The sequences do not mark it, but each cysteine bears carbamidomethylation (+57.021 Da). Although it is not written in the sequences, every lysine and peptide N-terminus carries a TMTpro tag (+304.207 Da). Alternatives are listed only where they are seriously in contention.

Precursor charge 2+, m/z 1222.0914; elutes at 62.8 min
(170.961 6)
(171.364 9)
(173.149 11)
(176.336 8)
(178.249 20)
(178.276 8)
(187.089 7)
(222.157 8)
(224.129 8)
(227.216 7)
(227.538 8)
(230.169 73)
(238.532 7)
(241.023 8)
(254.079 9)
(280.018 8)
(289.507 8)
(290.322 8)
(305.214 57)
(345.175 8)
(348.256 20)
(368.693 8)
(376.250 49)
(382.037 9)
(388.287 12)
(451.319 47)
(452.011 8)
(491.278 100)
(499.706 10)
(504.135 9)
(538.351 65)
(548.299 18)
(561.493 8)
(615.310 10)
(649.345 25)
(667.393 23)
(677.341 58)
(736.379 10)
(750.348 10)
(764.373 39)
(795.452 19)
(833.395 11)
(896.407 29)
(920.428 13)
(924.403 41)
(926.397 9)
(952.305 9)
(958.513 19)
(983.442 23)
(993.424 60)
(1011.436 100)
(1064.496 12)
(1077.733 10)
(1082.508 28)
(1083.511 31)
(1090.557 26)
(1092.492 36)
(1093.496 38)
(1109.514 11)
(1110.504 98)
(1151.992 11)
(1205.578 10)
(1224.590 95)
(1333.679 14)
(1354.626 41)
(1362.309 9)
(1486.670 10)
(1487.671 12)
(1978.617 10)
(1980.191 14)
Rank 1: ADGESCSVLMMYQESK
How sure: firm, 99%
Mods: only the fixed ones; Formula: C90[13C]14H169N21[15N]4O35S3; Backbone bonds with an ion: 14 of 15; From protein: Antithrombin-III (SERPINC1, P41361); Position in protein: 275-290; Species: Bos taurus; Precursor neutral mass: 2442.168 Da
Fragment matches: tag ion (305.214), a1 (348.256), b1 (376.250), y1 (451.319), b2 (491.278), y2 (538.351), b3 (548.299), a4 (649.345), y3 (667.393), b4 (677.341), a5 (736.379), b5 (764.373), y4 (795.452), a6 (896.407), b6 (924.403), y5 (958.513), a7 (983.442), b7-H2O (993.424), b7 (1011.436), a8 (1082.508), a8 isotope (1083.511), b8-H2O (1092.492), b8-H2O isotope (1093.496), b8 (1110.504), b9-H2O (1205.578), y8 (1333.679), b10 (1354.626)

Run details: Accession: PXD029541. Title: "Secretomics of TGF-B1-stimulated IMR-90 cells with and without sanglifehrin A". Sample organism: Homo sapiens. enzyme=trypsin.